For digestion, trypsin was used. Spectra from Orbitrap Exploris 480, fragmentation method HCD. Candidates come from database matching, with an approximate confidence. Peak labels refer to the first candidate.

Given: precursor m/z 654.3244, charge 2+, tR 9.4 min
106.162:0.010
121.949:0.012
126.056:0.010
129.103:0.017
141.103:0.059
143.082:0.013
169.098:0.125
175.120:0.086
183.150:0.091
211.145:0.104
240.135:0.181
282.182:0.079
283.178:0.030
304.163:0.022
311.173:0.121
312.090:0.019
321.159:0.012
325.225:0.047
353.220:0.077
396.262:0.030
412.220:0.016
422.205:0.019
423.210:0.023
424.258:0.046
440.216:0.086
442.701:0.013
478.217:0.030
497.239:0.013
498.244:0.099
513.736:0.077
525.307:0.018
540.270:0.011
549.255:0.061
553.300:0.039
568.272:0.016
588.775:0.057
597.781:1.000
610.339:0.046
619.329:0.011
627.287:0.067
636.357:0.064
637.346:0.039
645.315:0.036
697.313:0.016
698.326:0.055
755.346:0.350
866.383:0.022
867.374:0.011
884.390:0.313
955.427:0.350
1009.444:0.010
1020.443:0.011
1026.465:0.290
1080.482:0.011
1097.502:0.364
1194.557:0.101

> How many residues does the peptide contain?
The peptide has 13 residues.

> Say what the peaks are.
175.120 y1 +R, 304.163 y2 +E, 498.244 y4 +GH, 627.287 y5 +E, 698.326 y6 +A, 755.346 y7 +G, 884.390 y8 +E, 442.701 y8++, 955.427 y9 +A, 478.217 y9++, 1026.465 y10 +A, 513.736 y10++, 1097.502 y11 +A, 549.255 y11++, 1194.557 y12 +P, 597.781 y12++, 211.145 b2 +IP, 282.182 b3 +A, 353.220 b4 +A, 424.258 b5 +A, 553.300 b6 +E, 423.210 y3-H2O, 866.383 y8-H2O, 1009.444 y10-NH3, 1080.482 y11-NH3, 588.775 y12-H2O++, 183.150 a2, 325.225 a4, 396.262 a5, 525.307 a6, 645.315 p-H2O++, 141.103 internal-PA-CO, 143.082 internal-AA, 169.098 internal-PA, 240.135 internal-PAA, 311.173 internal-PAAA, 440.216 internal-PAAAE, 497.239 internal-PAAAEG

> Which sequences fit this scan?
IPAAAEGAEGHER
Est. probability: 99%

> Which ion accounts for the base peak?
Peak at m/z 597.781, assigned y12++: the last 12 residues (PAAAEGAEGHER), charge 2+.

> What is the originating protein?
Molybdopterin molybdenumtransferase (moeA, Q726W6, Nitratidesulfovibrio vulgaris), residues 384 to 396.

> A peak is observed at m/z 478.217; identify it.
The peak at m/z 478.217 is assigned to y9++, which represents the last 9 residues (AEGAEGHER), charge 2+.